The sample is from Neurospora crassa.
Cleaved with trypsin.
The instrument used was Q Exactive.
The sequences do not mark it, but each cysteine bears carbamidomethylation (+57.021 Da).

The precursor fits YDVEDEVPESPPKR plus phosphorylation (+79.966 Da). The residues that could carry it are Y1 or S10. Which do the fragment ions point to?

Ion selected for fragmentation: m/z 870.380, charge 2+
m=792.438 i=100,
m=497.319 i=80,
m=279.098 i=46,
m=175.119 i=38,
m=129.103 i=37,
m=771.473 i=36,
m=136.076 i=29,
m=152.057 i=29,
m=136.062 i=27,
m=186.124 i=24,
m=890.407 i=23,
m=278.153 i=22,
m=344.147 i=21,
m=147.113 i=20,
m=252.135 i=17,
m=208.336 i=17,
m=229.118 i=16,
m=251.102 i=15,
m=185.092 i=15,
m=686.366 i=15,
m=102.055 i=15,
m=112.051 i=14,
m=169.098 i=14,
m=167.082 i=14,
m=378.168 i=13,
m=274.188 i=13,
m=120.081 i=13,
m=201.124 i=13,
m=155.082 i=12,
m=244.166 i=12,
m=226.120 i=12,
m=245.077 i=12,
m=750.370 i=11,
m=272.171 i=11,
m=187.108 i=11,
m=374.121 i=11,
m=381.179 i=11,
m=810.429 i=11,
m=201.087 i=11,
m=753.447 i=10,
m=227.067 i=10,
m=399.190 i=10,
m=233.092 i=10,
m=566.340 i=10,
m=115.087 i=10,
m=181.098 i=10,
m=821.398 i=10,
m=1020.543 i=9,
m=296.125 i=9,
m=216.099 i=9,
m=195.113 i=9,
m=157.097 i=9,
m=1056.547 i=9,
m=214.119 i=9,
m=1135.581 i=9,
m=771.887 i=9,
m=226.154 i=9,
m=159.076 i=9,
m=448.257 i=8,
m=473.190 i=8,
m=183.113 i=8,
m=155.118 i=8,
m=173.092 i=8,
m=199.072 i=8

The observation of b2 at 279.098, b3 at 378.168 and y7 at 890.407 is consistent with S10 and inconsistent with Y1. The modification resides on S10; written in full, YDVEDEVPES[Phospho]PPKR.

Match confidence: 0.99
Fragment annotation:
792.438: y7-98
497.319: y4
279.098: b2
175.119: y1
136.076: imm(Y)
890.407: y7
344.147: DVE internal
251.102: a2
102.055: imm(E)
378.168: b3
374.121: EDE internal
566.340: y5-98
821.398: precursor-98^2
1020.543: y9-98
1135.581: y10-98
473.190: VEDE internal